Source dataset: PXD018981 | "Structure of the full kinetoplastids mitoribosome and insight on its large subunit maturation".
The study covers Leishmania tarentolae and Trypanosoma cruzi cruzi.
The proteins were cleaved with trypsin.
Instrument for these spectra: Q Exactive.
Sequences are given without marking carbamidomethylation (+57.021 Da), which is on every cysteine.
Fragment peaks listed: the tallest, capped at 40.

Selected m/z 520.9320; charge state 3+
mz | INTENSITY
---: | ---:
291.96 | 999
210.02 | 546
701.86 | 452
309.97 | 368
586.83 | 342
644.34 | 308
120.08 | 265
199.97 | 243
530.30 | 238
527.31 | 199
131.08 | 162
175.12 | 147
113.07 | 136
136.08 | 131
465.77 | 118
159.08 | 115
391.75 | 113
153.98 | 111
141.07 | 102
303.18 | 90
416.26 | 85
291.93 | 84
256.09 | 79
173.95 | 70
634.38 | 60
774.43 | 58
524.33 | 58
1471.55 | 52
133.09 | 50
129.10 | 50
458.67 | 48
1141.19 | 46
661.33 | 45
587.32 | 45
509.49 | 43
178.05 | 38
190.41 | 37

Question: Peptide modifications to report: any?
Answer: The answer is no.

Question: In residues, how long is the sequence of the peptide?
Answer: It has 14 residues.

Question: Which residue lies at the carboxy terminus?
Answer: Arginine, written R.

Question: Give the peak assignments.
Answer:
* 175.12 = y1 +R
* 303.18 = y3 +AG
* 416.26 = y4 +L
* 530.30 = y5 +N
* 774.43 = y7 +LM
* 465.77 = y8^2 +R
* 586.83 = y10^2 +LE
* 644.34 = y11^2 +D
* 701.86 = y12^2 +D
* 159.08 = b2 +GT
* 141.07 = b2-H2O
* 256.09 = b3-H2O
* 131.08 = a2

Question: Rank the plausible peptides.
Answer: GTDDLERLMNLAGR
Assignment confidence: 99%

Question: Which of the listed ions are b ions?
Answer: b2.